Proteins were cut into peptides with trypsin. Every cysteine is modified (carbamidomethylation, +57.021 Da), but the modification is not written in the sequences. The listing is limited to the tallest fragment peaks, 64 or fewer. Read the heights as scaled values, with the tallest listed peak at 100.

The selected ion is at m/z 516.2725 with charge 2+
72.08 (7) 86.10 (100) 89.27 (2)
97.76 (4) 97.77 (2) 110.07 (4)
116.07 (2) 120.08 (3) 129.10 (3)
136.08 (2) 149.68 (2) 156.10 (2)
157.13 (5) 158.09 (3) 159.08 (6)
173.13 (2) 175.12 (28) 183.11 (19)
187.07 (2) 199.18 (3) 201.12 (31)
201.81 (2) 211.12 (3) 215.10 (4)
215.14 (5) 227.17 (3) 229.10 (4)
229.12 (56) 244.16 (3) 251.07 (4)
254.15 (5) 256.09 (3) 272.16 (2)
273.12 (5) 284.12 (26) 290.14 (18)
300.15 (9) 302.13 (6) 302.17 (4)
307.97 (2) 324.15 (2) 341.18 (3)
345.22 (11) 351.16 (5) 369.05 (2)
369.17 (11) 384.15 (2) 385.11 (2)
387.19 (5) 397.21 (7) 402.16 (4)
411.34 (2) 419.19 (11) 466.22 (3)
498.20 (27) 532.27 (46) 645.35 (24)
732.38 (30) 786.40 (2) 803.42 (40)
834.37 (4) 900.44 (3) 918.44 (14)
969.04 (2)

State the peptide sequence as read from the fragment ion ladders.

Converting the precursor at m/z 516.2725 (2+) to neutral mass gives 1030.530 Da.

Here is the y series, read from the C-terminus and starting from water plus a proton (19.018):
y1 175.12: +156.10 = R
y2 290.14: +115.02 = D
y3 419.19: +129.05 = E
y4 532.27: +113.08 = L/I
y5 645.35: +113.08 = L/I
y6 732.38: +87.03 = S
y7 803.42: +71.04 = A
y8 918.44: +115.02 = D
The last y ion falls 113.10 short of MH+, which corresponds to L/I

The b ions, taken from the N-terminus, build up from a proton (1.007):
b2 229.12: +228.11 = a gap, perhaps D + L/I, or E + V, or M + P
b3 300.15: +71.03 = A
b4 387.19: +87.04 = S

The peptide matched here is LDASILEDR; its mass is calculated as 1030.529 Da. The masses do not tell L from I, so that choice is not read from the ladders.

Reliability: very high
Assigned peaks: 86.10 is imm. L/I, 158.09 is y1-NH3, 159.08 is AS internal, 175.12 is y1, 187.07 is DA internal, 199.18 is IL-CO internal, 201.12 is a2, 227.17 is IL internal, 229.12 is b2, 272.16 is a3, 273.12 is y2-NH3, 290.14 is y2, 300.15 is b3, 369.17 is b4-H2O, 387.19 is b4, 402.16 is y3-NH3, 419.19 is y3, 532.27 is y4, 645.35 is y5, 732.38 is y6, 786.40 is y7-NH3, 803.42 is y7, 900.44 is y8-H2O, 918.44 is y8